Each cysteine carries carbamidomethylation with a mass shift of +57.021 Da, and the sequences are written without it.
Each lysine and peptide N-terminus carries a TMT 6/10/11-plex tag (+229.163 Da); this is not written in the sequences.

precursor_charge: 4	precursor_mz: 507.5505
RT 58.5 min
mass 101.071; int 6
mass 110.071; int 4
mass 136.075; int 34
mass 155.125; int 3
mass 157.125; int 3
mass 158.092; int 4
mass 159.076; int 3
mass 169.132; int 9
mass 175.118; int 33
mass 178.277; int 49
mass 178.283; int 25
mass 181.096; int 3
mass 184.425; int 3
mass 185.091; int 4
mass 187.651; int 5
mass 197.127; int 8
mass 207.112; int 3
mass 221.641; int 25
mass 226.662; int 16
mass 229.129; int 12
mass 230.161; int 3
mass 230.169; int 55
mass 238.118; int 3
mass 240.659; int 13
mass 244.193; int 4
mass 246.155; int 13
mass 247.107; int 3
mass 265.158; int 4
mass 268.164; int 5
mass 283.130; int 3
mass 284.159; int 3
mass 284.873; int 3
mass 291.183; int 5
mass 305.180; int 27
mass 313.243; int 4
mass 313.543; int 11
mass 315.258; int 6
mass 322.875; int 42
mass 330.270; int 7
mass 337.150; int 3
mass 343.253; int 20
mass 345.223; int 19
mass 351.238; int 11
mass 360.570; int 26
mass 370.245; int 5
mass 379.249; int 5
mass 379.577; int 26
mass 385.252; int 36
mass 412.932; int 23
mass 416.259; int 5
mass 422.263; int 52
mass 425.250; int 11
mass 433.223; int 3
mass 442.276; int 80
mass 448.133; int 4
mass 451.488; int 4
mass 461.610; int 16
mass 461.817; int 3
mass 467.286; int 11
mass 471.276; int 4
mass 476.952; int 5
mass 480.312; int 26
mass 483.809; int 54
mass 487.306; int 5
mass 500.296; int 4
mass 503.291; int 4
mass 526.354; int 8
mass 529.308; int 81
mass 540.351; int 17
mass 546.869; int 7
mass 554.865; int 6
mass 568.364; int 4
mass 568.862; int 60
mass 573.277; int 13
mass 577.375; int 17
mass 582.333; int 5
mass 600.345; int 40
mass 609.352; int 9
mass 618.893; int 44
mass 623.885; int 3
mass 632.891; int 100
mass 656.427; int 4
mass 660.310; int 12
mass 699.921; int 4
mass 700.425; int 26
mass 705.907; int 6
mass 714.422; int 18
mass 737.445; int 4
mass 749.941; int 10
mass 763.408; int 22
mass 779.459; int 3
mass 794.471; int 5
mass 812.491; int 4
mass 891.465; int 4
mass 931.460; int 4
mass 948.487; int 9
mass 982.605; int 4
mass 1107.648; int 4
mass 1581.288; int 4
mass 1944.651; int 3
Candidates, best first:
1) IHEKLGQYASPVAR - near certain
Elemental formula: C86[13C]8H153N23[15N]2O24 | Theoretical neutral mass: 2026.1729 Da | Share of listed intensity explained: 69% | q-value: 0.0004 | Measured neutral mass: 2026.173 Da | Cleavage: one end was not made by the enzyme | Order not fixed by the main ion series: none
Matched peaks: {"Imm-Q": 101.071, "Imm-H": 110.071, "Imm-Y": 136.075, "y1-NH3": 158.092, "int AS": 159.076, "int PV-CO": 169.132, "y1": 175.118, "int SP": 185.091, "int PV": 197.127, "y4 2+": 221.641, "y2-NH3": 229.129, "cleaved tag": 230.169, "b2 2+": 240.659, "y2": 246.155, "y5 2+": 265.158, "int PVA": 268.164, "int SPV": 284.159, "b3 2+": 305.180, "a1": 315.258, "b4 3+": 322.875, "b1": 343.253, "y3": 345.223, "b5 3+": 360.570, "b6 3+": 379.577, "b7 3+": 422.263, "y4-NH3": 425.250, "y4": 442.276, "b2": 480.312, "b4 2+": 483.809, "int EK": 487.306, "b9 3+": 500.296, "parent-NH3 4+": 503.291, "y5": 529.308, "b5 2+": 540.351, "b6 2+": 568.862, "y6-H2O": 582.333, "y6": 600.345, "b3": 609.352, "b7-H2O 2+": 623.885, "b7 2+": 632.891, "int KLGQ": 656.427, "b8-NH3 2+": 705.907, "b8 2+": 714.422, "int HEKL": 737.445, "b9 2+": 749.941, "y7": 763.408, "y8": 891.465, "y9-NH3": 931.460, "y9": 948.487}

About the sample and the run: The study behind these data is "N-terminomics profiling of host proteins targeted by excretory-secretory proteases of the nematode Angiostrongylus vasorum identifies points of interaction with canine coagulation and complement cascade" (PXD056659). The study's record names Canis lupus familiaris and Angiostrongylus vasorum. The sample: material: plasma (citrate); health: healthy; tmt channels: Angiostrongylus vasorum ESP-treated and PBS control, 5 dogs each; extract: post-polymer N-terminal peptides (TAILS). Digestion: trypsin. The peptide ions were fragmented by HCD; the mass spectrometer was Orbitrap Fusion Lumos.